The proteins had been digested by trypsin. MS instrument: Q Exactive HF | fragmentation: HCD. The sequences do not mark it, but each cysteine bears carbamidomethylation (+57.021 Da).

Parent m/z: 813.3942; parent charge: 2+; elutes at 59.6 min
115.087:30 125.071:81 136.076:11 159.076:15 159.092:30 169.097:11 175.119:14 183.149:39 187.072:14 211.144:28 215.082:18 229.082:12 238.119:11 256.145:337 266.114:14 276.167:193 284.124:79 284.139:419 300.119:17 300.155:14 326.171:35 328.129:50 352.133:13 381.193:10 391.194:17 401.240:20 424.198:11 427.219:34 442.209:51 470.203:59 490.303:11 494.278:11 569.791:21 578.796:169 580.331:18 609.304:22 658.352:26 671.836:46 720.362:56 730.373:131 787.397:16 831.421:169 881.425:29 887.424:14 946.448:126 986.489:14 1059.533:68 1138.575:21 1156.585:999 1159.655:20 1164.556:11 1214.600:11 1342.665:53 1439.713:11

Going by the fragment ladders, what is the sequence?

The uncharged mass of the precursor at m/z 813.3942 (2+) is 1624.774 Da.

With water plus a proton (19.018) as the starting point, the y ladder from the C-terminus reads:
y1 175.119: +156.101 = R
y2 276.167: +101.048 = T
y3 391.194: +115.027 = D
y? 730.373: +339.179 = a stretch of undetermined residues
y? 831.421: +101.048 = T
y? 946.448: +115.027 = D
y? 1059.533: +113.085 = L/I
y? 1156.585: +97.052 = P
y? 1342.665: +186.080 = W
y? 1439.713: +97.048 = P
Spacing between the final y ion and MH+: 186.07 = a gap that may be W, or A + D, or E + G (this step gives no order)

b series (read from the N-terminus; start 1.007, a proton):
b? 187.072: +186.065 = a gap that may be W, or A + D, or E + G (this step gives no order)
b? 284.124: +97.052 = P
b? 470.203: +186.079 = W

Sequence with mass gaps: [gap 186.065]PWPLDT[gap 339.179]DTR. I and L are not distinguished.

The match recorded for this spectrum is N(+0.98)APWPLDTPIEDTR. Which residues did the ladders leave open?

N(+0.98)A accounts for the 186.065 gap (calc. 186.064).
PIE accounts for the 339.179 gap (calc. 339.179).
Calculated mass 1624.773 Da; observed 1624.774 Da.

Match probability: 98%
Labelled peaks: 159.076 is a2 | 159.092 is imm. W | 169.097 is internal AP | 175.119 is y1 | 183.149 is internal PL-CO | 187.072 is b2 | 211.144 is internal PL | 256.145 is internal PW-CO | 266.114 is b3-H2O | 276.167 is y2 | 284.124 is b3 | 284.139 is internal PW | 326.171 is internal PLD | 381.193 is internal PWP | 391.194 is y3 | 427.219 is internal PLDT | 442.209 is a4 | 470.203 is b4 | 494.278 is internal PWPL | 569.791 is y10-H2O 2+ | 578.796 is y10 2+ | 609.304 is internal PWPLD | 671.836 is y11 2+ | 720.362 is y12 2+ | 730.373 is y6 | 831.421 is y7 | 946.448 is y8 | 1059.533 is y9 | 1138.575 is y10-H2O | 1156.585 is y10 | 1342.665 is y11 | 1439.713 is y12